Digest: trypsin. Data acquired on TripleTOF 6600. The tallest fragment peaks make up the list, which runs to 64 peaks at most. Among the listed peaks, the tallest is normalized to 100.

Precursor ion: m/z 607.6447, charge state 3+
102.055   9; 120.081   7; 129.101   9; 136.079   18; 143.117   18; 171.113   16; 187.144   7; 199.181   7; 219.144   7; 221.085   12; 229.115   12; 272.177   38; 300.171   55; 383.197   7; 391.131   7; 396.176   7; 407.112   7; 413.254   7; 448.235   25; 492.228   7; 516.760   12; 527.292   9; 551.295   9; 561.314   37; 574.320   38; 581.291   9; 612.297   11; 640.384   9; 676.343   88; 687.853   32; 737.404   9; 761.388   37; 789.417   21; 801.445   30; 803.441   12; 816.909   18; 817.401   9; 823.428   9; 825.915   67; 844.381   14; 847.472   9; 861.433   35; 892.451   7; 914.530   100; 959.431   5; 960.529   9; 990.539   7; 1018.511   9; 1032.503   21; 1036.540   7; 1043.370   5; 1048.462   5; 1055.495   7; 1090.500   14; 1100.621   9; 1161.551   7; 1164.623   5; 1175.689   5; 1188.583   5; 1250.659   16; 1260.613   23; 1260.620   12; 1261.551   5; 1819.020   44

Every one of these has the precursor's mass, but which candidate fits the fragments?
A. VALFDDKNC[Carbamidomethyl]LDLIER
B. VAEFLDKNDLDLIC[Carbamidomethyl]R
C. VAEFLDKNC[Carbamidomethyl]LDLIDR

Option B. Compare the matched b and y ions: 6 for A, 14 for B and 7 for C.

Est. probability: 0.99
Fragment assignments: y5 676.343 | y13 2+ 825.915 | y4 561.314 | y12 2+ 761.388 | y14 2+ 861.433 | y11 2+ 687.853 | y3 448.235 | b11 1260.613 | y6 789.417 | b9 1032.503 | a2 143.117 | y13-H2O 2+ 816.909 | b2 171.113 | b7 803.441 | b9 2+ 516.760 | Imm-E 102.055 | y13-NH3 2+ 817.401 | y8 1018.511 | Imm-F 120.081